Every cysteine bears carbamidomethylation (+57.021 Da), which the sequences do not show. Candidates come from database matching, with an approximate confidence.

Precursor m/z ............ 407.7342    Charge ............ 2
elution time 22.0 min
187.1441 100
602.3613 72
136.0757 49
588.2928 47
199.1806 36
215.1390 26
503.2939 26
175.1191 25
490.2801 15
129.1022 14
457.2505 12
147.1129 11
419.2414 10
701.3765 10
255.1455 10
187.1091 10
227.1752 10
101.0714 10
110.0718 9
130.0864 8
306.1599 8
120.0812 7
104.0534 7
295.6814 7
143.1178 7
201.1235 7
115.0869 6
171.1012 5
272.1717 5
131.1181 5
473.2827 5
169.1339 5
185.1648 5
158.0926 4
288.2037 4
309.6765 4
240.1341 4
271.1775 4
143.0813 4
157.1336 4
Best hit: LLMANPR
Match probability: 0.99
Molecular formula: C35H63N11O9S
Precursor error: +0.9 ppm
Cleavages seen: 5 of 6
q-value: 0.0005
Source protein: Flagellar associated protein (CHLRE_03g144887v5, A0A2K3DV63)
Location: 1748-1754
Residues the ladder does not order: A4-N5
Fragment annotation:
104.0534	immonium M
158.0926	y1-NH3
175.1191	y1
199.1806	a2
227.1752	b2
255.1455	y2-NH3
272.1717	y2
457.2505	y4
588.2928	y5
701.3765	y6

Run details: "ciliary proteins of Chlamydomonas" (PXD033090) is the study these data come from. Derived from Chlamydomonas reinhardtii. Sample conditions: strain: 21gr (CC-1690, mt+); genotype: wild type; material: cilia. Proteolysis: trypsin. Acquisition details: instrument Q Exactive HF, fragmentation HCD.